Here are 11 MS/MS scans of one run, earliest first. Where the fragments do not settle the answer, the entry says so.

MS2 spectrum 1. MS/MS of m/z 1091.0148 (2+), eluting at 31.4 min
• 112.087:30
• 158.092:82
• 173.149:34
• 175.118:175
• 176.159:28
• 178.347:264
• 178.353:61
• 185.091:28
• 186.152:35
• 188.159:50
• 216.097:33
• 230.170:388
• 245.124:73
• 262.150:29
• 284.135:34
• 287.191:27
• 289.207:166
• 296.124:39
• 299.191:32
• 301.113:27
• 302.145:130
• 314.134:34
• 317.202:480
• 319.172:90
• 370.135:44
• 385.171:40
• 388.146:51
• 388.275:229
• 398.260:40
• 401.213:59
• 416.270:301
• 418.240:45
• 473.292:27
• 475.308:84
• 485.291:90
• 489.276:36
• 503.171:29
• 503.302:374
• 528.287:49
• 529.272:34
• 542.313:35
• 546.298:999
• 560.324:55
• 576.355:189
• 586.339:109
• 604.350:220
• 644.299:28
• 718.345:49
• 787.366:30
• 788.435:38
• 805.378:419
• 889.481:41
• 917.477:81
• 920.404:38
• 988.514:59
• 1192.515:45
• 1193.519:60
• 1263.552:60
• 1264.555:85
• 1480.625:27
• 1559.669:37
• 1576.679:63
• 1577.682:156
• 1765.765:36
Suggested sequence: (+229.16)-SVSTPSEAGSQDSGDGAVGSR as its M+1 isotope 0.90
Chemical formula: C83[13C]4H143N26[15N]O38
Observed mass: 2180.015 Da (M+1 peak)
Stretches of unproven order: P5-S6, G9-Q11, G14-D15
Matched peaks:
ion	m/z
immonium R-NH3	112.087
y1-NH3	158.092
y1	175.118
internal PS	185.091
internal SQ	216.097
whole tag	230.170
y2-NH3	245.124
y2	262.150
a1	289.207
internal PSE-H2O	296.124
internal GDGA	301.113
y3-NH3	302.145
internal PSE	314.134
b1	317.202
y3	319.172
internal PSEA	385.171
internal GSQD	388.146
a2	388.275
b2-H2O	398.260
y4-NH3	401.213
b2	416.270
y4	418.240
a3	475.308
b3-H2O	485.291
y5	489.276
b3	503.302
y6-H2O	528.287
y6-NH3	529.272
y6	546.298
a4	576.355
b4-H2O	586.339
b4	604.350
y7-NH3	644.299
y8	718.345
y9-H2O	787.366
b6	788.435
y9	805.378
a7	889.481
b7	917.477
y10	920.404
b8	988.514
y13	1192.515
y13 13C	1193.519
y14	1263.552
y14 13C	1264.555
y17	1576.679
y17 13C	1577.682

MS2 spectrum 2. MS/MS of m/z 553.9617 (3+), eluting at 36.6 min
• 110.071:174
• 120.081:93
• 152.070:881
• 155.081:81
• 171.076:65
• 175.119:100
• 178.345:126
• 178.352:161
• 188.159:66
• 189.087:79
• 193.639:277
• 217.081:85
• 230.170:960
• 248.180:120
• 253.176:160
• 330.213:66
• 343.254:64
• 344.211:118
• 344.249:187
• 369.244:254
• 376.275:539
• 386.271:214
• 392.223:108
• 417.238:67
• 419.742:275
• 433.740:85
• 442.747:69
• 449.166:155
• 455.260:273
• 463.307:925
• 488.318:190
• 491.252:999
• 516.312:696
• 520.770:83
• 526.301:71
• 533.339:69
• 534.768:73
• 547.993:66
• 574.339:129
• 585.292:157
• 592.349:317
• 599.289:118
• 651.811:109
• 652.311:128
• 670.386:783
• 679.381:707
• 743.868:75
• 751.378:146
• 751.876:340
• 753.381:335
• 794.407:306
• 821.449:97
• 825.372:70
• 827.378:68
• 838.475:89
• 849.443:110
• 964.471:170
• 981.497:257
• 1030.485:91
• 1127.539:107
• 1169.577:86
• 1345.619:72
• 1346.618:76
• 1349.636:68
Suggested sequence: no confident match
Observed mass: 1658.863 Da

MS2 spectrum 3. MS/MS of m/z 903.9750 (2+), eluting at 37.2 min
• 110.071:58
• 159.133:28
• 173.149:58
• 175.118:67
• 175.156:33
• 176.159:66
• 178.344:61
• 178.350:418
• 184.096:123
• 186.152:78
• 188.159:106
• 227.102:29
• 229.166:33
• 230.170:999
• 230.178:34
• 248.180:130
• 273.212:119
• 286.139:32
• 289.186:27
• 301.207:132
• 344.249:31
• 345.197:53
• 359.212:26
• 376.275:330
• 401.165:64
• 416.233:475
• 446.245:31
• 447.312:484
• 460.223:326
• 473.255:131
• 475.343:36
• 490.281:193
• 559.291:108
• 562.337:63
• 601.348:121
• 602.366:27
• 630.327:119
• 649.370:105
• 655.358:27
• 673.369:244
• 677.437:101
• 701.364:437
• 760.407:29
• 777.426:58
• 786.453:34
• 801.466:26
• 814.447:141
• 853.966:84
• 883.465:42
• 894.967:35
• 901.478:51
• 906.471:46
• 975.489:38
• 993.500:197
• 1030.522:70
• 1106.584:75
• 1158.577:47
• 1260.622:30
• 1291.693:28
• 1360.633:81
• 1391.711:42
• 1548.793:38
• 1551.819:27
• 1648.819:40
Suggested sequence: (+229.16)-ADGK(+100.02)ISEQSDAK(+229.16) 0.90
Chemical formula: C70[13C]8H129N17[15N]2O29
Mass error: -3.2 ppm
From protein: ATP synthase F(1) complex subunit alpha, mitochondrial (ATP5F1A, P25705)
Observed mass: 1805.935 Da
Stretches of unproven order: none
Matched peaks:
ion	m/z
whole tag	230.170
a1	273.212
internal GK(+100.02)	286.139
b1	301.207
y1	376.275
internal DGK(+100.02)	401.165
b2	416.233
y2	447.312
b3	473.255
y3	562.337
y4	649.370
a4	673.369
b4	701.364
y5-NH3	760.407
y5	777.426
a5	786.453
b5	814.447
b6-H2O	883.465
prec-H2O²⁺	894.967
b6	901.478
y6	906.471
y7-H2O	975.489
y7	993.500
b7	1030.522
y8	1106.584
b8	1158.577
b10	1360.633
y10	1391.711

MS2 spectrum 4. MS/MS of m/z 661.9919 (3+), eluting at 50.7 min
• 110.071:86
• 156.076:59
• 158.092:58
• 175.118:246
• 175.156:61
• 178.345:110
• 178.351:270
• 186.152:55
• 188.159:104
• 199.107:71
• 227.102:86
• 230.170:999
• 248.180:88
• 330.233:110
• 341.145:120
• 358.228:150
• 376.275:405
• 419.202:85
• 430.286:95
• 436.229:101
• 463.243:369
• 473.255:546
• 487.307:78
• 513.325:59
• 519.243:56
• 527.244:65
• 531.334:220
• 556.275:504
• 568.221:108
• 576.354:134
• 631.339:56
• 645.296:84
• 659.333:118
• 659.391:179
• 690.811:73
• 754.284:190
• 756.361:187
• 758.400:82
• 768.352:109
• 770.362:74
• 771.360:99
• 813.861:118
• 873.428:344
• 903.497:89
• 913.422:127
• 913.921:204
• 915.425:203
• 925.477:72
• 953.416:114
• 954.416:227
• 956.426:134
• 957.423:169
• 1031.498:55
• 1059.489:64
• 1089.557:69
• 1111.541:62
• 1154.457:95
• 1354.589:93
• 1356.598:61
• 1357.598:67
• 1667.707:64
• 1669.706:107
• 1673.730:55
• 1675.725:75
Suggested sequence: no peptide assigned
Observed mass: 1982.954 Da

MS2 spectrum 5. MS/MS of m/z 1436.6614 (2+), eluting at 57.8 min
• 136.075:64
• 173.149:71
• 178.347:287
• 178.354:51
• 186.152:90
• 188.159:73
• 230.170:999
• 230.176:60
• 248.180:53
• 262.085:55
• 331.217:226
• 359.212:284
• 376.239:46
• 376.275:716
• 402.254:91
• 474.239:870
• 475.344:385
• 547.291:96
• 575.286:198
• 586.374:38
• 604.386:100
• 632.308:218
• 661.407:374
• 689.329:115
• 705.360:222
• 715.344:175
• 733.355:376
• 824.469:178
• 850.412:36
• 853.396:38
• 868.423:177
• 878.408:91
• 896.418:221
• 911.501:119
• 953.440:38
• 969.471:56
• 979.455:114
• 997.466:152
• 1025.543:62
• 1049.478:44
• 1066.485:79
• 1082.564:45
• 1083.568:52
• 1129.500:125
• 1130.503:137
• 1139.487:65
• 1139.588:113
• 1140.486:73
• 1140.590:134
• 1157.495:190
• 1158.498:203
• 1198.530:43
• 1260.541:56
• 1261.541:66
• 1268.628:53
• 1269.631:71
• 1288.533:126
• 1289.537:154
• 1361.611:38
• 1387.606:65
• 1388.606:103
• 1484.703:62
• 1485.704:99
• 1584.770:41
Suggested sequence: (+229.16)-EDTGTYTC(+57.02)MVSEEGGNSYGEVK(+229.16) as its M+1 isotope 0.99
Chemical formula: C114[13C]8H189N27[15N]2O46S2
From protein: Junctional adhesion molecule A (F11R, Q9Y624)
Observed mass: 2871.308 Da (M+1 peak)
Stretches of unproven order: S11-E12
Matched peaks:
ion	m/z
immonium Y	136.075
whole tag	230.170
internal TC(+57.02)	262.085
a1	331.217
b1	359.212
y1	376.275
b2	474.239
y2	475.344
a3	547.291
b3	575.286
y3-H2O	586.374
y3	604.386
b4	632.308
y4	661.407
a5	705.360
b5-H2O	715.344
b5	733.355
y5	824.469
a6	868.423
b6-H2O	878.408
b6	896.418
y6	911.501
a7	969.471
b7-H2O	979.455
b7	997.466
y7	1025.543
y8	1082.564
y8 13C	1083.568
a8	1129.500
a8 13C	1130.503
b8-H2O	1139.487
y9	1139.588
b8-H2O 13C	1140.486
y9 13C	1140.590
b8	1157.495
b8 13C	1158.498
a9	1260.541
a9 13C	1261.541
y10	1268.628
y10 13C	1269.631
b9	1288.533
b9 13C	1289.537
b10	1387.606
b10 13C	1388.606
y12	1484.703
y12 13C	1485.704

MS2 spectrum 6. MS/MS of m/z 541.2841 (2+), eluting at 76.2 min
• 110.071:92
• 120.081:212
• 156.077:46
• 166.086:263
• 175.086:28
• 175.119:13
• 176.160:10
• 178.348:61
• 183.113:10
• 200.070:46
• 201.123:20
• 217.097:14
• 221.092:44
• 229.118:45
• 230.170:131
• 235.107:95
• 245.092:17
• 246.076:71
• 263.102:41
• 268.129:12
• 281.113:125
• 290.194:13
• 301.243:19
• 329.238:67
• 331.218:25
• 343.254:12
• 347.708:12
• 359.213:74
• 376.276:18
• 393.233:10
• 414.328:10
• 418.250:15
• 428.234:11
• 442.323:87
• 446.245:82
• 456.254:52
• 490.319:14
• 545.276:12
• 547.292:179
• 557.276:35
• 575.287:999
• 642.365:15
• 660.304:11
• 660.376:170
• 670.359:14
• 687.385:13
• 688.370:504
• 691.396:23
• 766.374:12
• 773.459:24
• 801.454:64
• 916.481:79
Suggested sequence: (+229.16)-ESEIIDF 0.99
Chemical formula: C46[13C]4H77N8[15N]O17
Mass error: -0.5 ppm
Observed mass: 1080.554 Da
Stretches of unproven order: none
Matched peaks:
ion	m/z
immonium F	120.081
y1	166.086
internal ID-CO	201.123
internal ID	229.118
whole tag	230.170
y2-H2O	263.102
y2	281.113
a1	331.218
b1	359.213
a2	418.250
b2-H2O	428.234
b2	446.245
a3	547.292
b3-H2O	557.276
b3	575.287
a4	660.376
b4-H2O	670.359
b4	688.370
a5	773.459
b5	801.454
b6	916.481

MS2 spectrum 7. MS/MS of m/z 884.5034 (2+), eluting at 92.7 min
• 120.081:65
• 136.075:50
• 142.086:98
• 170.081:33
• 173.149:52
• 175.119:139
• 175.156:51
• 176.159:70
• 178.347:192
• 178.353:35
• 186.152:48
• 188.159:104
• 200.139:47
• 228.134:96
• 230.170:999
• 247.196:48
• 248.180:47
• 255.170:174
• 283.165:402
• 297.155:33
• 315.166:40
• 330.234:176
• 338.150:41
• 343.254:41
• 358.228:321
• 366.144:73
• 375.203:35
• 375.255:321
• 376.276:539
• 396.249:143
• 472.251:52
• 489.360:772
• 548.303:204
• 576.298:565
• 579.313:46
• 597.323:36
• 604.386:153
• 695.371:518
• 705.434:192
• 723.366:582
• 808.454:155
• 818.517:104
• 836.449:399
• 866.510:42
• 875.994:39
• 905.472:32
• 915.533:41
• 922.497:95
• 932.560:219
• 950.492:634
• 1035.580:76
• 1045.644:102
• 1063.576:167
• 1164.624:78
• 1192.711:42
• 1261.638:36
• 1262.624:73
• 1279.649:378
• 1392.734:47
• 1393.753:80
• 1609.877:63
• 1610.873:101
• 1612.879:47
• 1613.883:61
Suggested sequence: (+229.16)-QW(+31.99)FINITDIK(+229.16) 0.90
Chemical formula: C77[13C]8H132N16[15N]2O22
Mass error: -2.8 ppm
From protein: Isoleucine--tRNA ligase, mitochondrial (IARS2, Q9NSE4)
Observed mass: 1766.992 Da
Stretches of unproven order: none
Matched peaks:
ion	m/z
immonium F	120.081
internal IN-CO	200.139
internal IN	228.134
whole tag	230.170
a1	330.234
internal W(+31.99)F-CO	338.150
b1	358.228
internal W(+31.99)F	366.144
internal FIN	375.203
y1	376.276
y2	489.360
a2	548.303
b2	576.298
y3	604.386
a3	695.371
y4	705.434
b3	723.366
a4	808.454
y5	818.517
b4	836.449
prec-NH3²⁺	875.994
y6-NH3	915.533
a5	922.497
y6	932.560
b5	950.492
a6	1035.580
y7	1045.644
b6	1063.576
b7	1164.624
y8	1192.711
b8-H2O	1261.638
b8-NH3	1262.624
b8	1279.649
b9	1392.734
y9-NH3	1393.753

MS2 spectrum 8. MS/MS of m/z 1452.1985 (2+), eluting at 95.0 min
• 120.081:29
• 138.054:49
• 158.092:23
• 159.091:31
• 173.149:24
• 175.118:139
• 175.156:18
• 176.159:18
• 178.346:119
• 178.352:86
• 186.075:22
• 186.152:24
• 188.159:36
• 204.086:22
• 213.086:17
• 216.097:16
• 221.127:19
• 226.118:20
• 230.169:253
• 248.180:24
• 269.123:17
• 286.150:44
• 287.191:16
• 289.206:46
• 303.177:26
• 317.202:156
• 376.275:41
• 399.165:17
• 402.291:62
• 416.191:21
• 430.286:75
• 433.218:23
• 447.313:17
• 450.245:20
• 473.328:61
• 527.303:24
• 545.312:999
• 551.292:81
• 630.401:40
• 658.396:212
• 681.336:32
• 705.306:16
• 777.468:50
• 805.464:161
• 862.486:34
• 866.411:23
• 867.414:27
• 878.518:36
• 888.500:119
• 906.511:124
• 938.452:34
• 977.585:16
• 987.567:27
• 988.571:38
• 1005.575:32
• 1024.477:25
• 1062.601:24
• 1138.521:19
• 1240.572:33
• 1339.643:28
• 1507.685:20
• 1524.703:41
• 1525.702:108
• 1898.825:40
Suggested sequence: (+229.16)-SLDIFTVGGSGDGEVTN(+0.98)SAWETFQR 0.55; or (+229.16)-SLDIFTVGGSGDGEVTNSAWETFQR as its M+1 isotope 0.10
Observed mass: 2902.382 Da
Matched peaks, taking the likeliest candidate:
ion	m/z
immonium F	120.081
y1-NH3	158.092
immonium W	159.091
y1	175.118
whole tag	230.169
y2-NH3	286.150
a1	289.206
y2	303.177
b1	317.202
a2	402.291
b2	430.286
y3-NH3	433.218
y3	450.245
b3-H2O	527.303
b3	545.312
y4	551.292
a4	630.401
b4	658.396
a5	777.468
b5	805.464
y6	866.411
a6	878.518
b6-H2O	888.500
b6	906.511
a7	977.585
b7-H2O	987.567
b7	1005.575
y8	1024.477
b8	1062.601
y13-H2O	1507.685
y18	1898.825

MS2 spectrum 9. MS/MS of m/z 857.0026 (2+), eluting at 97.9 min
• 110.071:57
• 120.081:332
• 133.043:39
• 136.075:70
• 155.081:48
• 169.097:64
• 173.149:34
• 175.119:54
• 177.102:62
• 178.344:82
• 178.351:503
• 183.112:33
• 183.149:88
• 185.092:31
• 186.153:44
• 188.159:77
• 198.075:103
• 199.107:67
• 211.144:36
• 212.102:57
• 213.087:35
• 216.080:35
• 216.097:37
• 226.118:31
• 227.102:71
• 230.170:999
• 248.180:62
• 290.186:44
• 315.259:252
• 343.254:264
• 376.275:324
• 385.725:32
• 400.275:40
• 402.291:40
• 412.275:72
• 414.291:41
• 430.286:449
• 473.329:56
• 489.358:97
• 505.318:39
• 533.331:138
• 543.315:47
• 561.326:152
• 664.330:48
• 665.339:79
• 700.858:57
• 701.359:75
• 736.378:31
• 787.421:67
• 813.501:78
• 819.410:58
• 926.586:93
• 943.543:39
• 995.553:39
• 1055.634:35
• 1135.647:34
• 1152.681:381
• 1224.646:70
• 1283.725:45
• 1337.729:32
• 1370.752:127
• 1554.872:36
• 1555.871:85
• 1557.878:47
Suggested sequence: (+229.16)-ISMPEID(-18.01)LNLK(+229.16) 0.85
Chemical formula: C72[13C]8H135N15[15N]2O21S
Mass error: -2.4 ppm
Observed mass: 1711.991 Da
Stretches of unproven order: D7-N9
Matched peaks:
ion	m/z
internal PE-CO	199.107
internal PE	227.102
whole tag	230.170
a1	315.259
b1	343.254
y1	376.275
a2	402.291
b2-H2O	412.275
b2	430.286
y2	489.358
a3	533.331
b3-H2O	543.315
b3	561.326
internal PEID(-18.01)LN	664.330
b5	787.421
y5	813.501
y6	926.586
y7	1055.634
y8-NH3	1135.647
y8	1152.681
b9	1224.646
y9	1283.725
b10	1337.729
y10	1370.752

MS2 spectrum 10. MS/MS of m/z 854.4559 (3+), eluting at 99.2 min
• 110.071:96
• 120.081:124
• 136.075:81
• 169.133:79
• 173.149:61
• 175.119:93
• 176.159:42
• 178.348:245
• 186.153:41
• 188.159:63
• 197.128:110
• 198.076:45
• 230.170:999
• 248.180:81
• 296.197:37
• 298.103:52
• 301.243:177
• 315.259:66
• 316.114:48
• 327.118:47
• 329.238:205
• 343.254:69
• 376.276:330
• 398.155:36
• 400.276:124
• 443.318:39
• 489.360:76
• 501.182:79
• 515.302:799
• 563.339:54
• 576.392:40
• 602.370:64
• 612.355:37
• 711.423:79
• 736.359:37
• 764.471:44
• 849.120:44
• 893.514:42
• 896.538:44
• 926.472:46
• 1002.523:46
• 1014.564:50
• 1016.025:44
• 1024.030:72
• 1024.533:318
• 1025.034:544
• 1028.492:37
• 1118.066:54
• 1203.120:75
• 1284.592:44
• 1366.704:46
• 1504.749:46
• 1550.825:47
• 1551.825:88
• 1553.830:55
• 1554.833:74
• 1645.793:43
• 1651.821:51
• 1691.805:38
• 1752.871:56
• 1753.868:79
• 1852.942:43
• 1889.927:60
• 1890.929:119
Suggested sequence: (+229.16)-VADPVVTFC(+57.02)ETVVETSSLK(+229.16) + a sodium ion in place of a proton (+21.982 Da) (site open) 0.90
Observed mass: 2560.346 Da
Matched peaks:
ion	m/z
immonium F	120.081
whole tag	230.170
internal PVV	296.197
a1	301.243
b1	329.238
y1	376.276
b2	400.276
y2	489.360
b3	515.302
y3	576.392
b4	612.355
b5	711.423
y5	764.471
y7	1014.564
y16²⁺	1024.030

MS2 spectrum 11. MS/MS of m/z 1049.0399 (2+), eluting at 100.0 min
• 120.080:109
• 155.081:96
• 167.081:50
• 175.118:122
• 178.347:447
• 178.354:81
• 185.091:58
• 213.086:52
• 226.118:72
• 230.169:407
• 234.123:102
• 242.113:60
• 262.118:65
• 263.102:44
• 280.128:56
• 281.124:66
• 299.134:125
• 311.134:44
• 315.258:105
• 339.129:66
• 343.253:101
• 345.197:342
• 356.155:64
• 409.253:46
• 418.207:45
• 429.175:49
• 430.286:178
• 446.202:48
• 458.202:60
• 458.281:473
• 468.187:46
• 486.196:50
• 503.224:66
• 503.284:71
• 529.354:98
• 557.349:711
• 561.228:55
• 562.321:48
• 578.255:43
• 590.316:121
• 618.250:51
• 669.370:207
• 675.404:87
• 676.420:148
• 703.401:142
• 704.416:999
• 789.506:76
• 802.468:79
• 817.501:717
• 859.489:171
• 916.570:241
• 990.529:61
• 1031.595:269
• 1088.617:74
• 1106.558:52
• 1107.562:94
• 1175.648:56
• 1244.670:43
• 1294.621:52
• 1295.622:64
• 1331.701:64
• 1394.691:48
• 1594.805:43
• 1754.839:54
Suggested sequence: (+229.16)-IC(+57.02)SLVGMPQ(+0.98)PDFSFLR 0.70; or (+229.16)-IC(+57.02)SLVGMPQPDFSFLR as its M+1 isotope 0.25
Observed mass: 2096.065 Da
Matched peaks, taking the likeliest candidate:
ion	m/z
immonium F	120.080
y1	175.118
whole tag	230.169
a1	315.258
b1	343.253
b2	503.284
a3	562.321
b3	590.316
y5	669.370
a4	675.404
b4	703.401
b5	802.468
b6	859.489
b7	990.529
y14	1594.805

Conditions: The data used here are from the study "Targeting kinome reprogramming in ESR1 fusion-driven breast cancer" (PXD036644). The study covers Homo sapiens and Mus musculus. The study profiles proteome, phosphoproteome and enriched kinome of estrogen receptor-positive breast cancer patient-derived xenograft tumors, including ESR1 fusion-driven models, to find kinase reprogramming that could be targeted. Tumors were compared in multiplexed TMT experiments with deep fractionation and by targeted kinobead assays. Cryo-pulverized tumors lysed in 8M urea, LysC/trypsin digested, TMT11 labelled, high-pH RP fractionated (96 to 25 fractions); Fe-NTA phosphopeptide enrichment; Easy-nLC 1200 with Orbitrap Fusion Lumos, HCD. The sample: material: patient-derived xenograft tumor; clinical group: ER-positive breast cancer; fraction: 05. Digestion: trypsin. The fragmentation method was HCD.